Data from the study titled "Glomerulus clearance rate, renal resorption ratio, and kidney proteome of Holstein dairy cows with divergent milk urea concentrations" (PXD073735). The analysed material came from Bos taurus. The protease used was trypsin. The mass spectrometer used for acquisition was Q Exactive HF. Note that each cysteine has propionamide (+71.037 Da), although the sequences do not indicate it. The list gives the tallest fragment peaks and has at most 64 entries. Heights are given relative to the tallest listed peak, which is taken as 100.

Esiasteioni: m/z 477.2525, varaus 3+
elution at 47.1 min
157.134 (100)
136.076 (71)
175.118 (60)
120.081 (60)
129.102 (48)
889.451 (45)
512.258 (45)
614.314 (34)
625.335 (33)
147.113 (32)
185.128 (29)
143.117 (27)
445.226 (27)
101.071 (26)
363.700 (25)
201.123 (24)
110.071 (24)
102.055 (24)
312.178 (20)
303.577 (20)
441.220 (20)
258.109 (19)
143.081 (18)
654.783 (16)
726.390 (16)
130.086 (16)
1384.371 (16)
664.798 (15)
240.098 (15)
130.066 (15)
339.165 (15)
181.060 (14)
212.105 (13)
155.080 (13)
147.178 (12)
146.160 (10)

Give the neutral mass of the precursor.
The expression (m/z − 1.00728) × 3 evaluates to 1428.736 Da.

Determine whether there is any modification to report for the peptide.
No reportable modification.

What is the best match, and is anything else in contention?
ALQEVYTLAEHR, confident

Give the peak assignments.
imm(Q)	101.071
imm(E)	102.055
imm(H)	110.071
imm(Y)	136.076
a2	157.134
y1	175.118
b2	185.128
y3-H2O^2	212.105
int QE-H2O	240.098
int QE	258.109
y2	312.178
y6^2	363.700
y3	441.220
y7^2	445.226
y4	512.258
y10-H2O^2	614.314
y5	625.335
y6	726.390
y7	889.451

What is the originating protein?
Importin 8 (IPO8, E1B8Q9), residues 990 to 1001.

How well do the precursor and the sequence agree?
The error is -0.3 ppm, given a calculated m/z of 477.2527.

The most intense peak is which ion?
The m/z 157.134 peak is a2, meaning the first 2 residues (AL), charge 1+, minus CO.

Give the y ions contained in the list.
y1, y2, y3, y4, y5, y6 and y7.